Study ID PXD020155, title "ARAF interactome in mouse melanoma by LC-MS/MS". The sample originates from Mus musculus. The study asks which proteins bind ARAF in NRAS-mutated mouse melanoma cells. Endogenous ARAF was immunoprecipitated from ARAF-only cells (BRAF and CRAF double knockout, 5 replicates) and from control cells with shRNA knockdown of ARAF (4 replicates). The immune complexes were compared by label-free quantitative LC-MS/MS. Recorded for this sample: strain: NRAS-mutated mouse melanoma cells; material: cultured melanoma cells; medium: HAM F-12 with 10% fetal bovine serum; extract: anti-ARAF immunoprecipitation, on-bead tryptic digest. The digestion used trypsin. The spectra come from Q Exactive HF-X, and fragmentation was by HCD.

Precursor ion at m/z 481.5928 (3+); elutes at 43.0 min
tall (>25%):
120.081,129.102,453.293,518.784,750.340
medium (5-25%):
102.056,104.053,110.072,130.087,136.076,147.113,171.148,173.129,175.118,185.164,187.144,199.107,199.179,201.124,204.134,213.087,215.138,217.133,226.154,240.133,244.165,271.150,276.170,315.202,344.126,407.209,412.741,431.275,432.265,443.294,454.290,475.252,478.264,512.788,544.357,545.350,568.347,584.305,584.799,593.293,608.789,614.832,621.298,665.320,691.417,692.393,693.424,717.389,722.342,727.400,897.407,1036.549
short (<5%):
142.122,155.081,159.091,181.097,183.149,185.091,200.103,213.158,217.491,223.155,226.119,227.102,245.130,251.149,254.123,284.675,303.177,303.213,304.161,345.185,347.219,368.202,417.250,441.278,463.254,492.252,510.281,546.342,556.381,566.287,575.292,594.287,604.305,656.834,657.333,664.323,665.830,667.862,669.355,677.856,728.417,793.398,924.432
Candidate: FKMPDMHIKAPK (99%)
Theoretical neutral mass: 1441.7574 Da | Share of listed intensity explained: 42% | Cleavages seen: 9 of 11 | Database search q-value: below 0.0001 | Protein match: AHNAK nucleoprotein (Ahnak, E9Q616) | Neutral mass: 1441.757 Da | Order taken from the database: F1-K2, P4-D5
Fragment matches:
147.113,y1 +K
244.165,y2 +P
315.202,y3 +A
443.294,y4 +K
556.381,y5 +I
347.219,y6(2+) +H
412.741,y7(2+) +M
1036.549,y9 +PD
518.784,y9(2+)
584.305,y10(2+) +M
276.170,b2 +FK
407.209,b3 +M
750.340,b6 +PDM
129.102,y1-H2O
130.087,y1-NH3
226.154,y2-H2O
510.281,y9-NH3(2+)
575.292,y10-H2O(2+)
344.126,MPD internal
104.053,imm(M)
110.072,imm(H)
120.081,imm(F)